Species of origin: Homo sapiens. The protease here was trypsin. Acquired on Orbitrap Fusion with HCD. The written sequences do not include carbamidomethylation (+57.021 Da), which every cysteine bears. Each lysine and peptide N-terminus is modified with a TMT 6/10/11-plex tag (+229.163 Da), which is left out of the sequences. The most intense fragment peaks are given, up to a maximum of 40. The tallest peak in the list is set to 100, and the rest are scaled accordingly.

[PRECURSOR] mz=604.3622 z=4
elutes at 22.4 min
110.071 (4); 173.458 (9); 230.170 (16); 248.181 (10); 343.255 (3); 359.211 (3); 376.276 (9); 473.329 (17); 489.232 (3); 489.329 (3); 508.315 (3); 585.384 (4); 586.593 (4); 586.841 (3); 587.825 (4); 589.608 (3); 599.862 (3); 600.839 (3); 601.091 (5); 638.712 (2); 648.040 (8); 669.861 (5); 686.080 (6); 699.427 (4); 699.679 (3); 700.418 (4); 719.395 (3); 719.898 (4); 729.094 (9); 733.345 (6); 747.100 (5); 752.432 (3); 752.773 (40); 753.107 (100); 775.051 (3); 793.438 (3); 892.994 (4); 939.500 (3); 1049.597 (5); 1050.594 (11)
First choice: EGLKECYVFKPK
ID confidence: 99%
Mods: only the fixed ones; Intensity explained: 25%; Backbone bonds with an ion: 6 of 11; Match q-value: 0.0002; Organism: Homo sapiens; Measured neutral mass: 2413.420 Da; Residues the ladder does not order: G2-E5, C6-Y7, F9-K10
Peak labels:
230.170 whole tag
359.211 b1
376.276 y1
473.329 y2
489.329 y4 2+
508.315 b5 2+
599.862 parent-H2O 4+
648.040 b10 3+
669.861 b7 2+
686.080 y11 3+
700.418 y7 2+
719.395 b8 2+
719.898 b8 2+ iso1